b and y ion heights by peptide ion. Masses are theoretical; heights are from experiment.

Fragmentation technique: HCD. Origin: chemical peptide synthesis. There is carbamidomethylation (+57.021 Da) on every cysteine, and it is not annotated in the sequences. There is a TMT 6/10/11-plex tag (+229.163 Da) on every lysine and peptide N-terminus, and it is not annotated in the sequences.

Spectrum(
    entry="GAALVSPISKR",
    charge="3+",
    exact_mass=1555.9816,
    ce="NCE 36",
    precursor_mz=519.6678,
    mz=[175.119, 266.692, 287.192, 310.208, 358.229, 415.276, 429.266, 458.793, 508.327, 542.350, 564.869, 600.387, 619.409, 635.906, 641.418, 691.942, 728.450, 732.493, 829.546, 916.578, 938.587, 1015.646, 1128.730],
    intensity=[55, 5, 8, 5, 14, 31, 48, 23, 7, 100, 6, 13, 10, 10, 45, 40, 45, 4, 36, 39, 4, 17, 4],
    assignment=["y1", "y2^2", "b1", "y3^2", "b2", "y5^2", "b3", "y6^2", "y7^2", "b4", "y8^2", "y9^2", "y3", "y10^2", "b5", "b10^2", "b6", "y4", "y5", "y6", "b8", "y7", "y8"]
)

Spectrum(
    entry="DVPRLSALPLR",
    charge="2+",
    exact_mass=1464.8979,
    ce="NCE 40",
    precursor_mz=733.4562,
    mz=[175.119, 288.203, 345.197, 385.256, 444.266, 463.301, 484.790, 498.340, 511.827, 541.318, 561.361, 569.377, 589.858, 646.400, 656.409, 697.419, 769.493, 968.573, 1022.647, 1081.657, 1291.794],
    intensity=[100, 4, 75, 11, 18, 2, 5, 4, 14, 14, 82, 3, 9, 8, 9, 2, 10, 3, 2, 6, 7],
    assignment=["y1", "y2", "b1", "y3", "b2", "y8^2", "b7^2", "y4", "y9^2", "b3", "y10^2", "y5", "b9^2", "b10^2", "y6", "b4", "y7", "b7", "y9", "b8", "b10"]
)

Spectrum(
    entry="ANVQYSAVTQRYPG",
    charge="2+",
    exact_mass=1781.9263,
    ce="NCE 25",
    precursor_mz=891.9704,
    mz=[724.396, 805.928, 891.468, 892.473],
    intensity=[1, 2, 11, 100],
    assignment=["b11^2", "b12^2", "y8", "b6"]
)

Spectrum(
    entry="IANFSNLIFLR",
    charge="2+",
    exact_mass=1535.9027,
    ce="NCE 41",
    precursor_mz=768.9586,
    mz=[175.119, 288.203, 343.254, 414.291, 435.271, 528.334, 548.355, 675.403, 762.435, 862.515, 876.478, 989.562, 1102.646, 1194.663, 1362.798],
    intensity=[100, 15, 57, 24, 15, 47, 14, 16, 14, 17, 71, 40, 11, 31, 11],
    assignment=["y1", "y2", "b1", "b2", "y3", "b3", "y4", "b4", "b5", "y7", "b6", "b7", "b8", "y10", "b10"]
)

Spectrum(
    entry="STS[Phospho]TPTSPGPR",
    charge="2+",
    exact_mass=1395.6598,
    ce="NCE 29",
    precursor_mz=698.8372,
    mz=[175.119, 272.172, 317.202, 418.250, 426.246, 513.278, 585.248, 614.326, 686.296, 711.378, 812.426, 971.428],
    intensity=[9, 9, 27, 17, 63, 12, 7, 4, 10, 94, 100, 15],
    assignment=["y1", "y2", "b1", "b2", "y4", "y5", "b3", "y6", "b4", "y7", "y8", "b7"]
)

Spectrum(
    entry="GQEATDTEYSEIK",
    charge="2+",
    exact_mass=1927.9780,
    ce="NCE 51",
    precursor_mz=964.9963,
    mz=[287.192, 376.276, 415.250, 489.360, 499.274, 544.293, 615.330, 618.402, 705.434, 716.378, 831.405, 932.452, 1061.495],
    intensity=[100, 36, 89, 12, 3, 98, 32, 2, 3, 9, 41, 6, 4],
    assignment=["b1", "y1", "b2", "y2", "y6^2", "b3", "b4", "y3", "y4", "b5", "b6", "b7", "b8"]
)

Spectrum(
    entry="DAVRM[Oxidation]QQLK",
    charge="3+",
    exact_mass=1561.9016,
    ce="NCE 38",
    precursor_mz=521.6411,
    mz=[336.206, 345.197, 376.276, 409.723, 416.234, 489.360, 515.303, 609.863, 617.418, 671.404, 745.477, 1187.640],
    intensity=[16, 16, 49, 4, 19, 32, 21, 4, 15, 100, 7, 4],
    assignment=["b4^2", "b1", "y1", "b5^2", "b2", "y2", "b3", "y8^2", "y3", "b4", "y4", "b8"]
)

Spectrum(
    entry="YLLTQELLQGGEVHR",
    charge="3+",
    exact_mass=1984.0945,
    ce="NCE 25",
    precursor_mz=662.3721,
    mz=[175.119, 312.178, 327.670, 391.699, 411.246, 448.241, 504.783, 506.318, 597.310, 619.402, 654.332, 720.449, 782.390, 848.508, 895.474, 977.551, 1008.559, 1090.635, 1203.719],
    intensity=[12, 12, 6, 12, 6, 18, 6, 6, 18, 35, 100, 24, 94, 18, 47, 76, 12, 41, 12],
    assignment=["y1", "y2", "y6^2", "y7^2", "y3", "y8^2", "y9^2", "b2", "y5", "b3", "y6", "b4", "y7", "b5", "y8", "b6", "y9", "b7", "b8"]
)